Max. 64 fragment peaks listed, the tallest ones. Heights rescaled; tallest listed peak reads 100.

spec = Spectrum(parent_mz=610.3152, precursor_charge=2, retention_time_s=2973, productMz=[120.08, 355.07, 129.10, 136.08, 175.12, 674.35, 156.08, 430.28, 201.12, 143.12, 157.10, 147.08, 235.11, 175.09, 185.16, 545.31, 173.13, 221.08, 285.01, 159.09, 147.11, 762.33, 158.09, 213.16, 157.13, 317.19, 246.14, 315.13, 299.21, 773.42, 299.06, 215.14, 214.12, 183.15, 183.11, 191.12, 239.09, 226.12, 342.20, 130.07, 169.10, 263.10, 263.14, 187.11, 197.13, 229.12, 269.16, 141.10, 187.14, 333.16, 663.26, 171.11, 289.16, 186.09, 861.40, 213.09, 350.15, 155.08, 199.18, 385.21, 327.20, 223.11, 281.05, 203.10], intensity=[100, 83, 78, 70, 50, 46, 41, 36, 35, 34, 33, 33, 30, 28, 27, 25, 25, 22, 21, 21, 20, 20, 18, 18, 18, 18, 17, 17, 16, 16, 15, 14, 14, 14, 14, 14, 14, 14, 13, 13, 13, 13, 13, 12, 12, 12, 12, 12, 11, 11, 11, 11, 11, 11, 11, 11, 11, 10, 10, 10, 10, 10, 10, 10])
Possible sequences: {"FAEEADVVIVGA": 0.75}
Precursor neutral mass: 1218.616 Da
Marked peaks:
imm F	120.08
y_2	147.08
b_7	762.33
y_3	246.14
a_2	191.12
b_6	663.26
b_8	861.40

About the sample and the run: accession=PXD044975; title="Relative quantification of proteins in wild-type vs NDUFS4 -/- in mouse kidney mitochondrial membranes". Source species: Mus musculus. Sample details: material: kidney mitochondrial membranes; genotype: Ndufs4 knockout (-/-); health: Leigh syndrome model; time: age 4-5 weeks. The digest was prepared with trypsin. Instrument and fragmentation method: Q Exactive HF, HCD.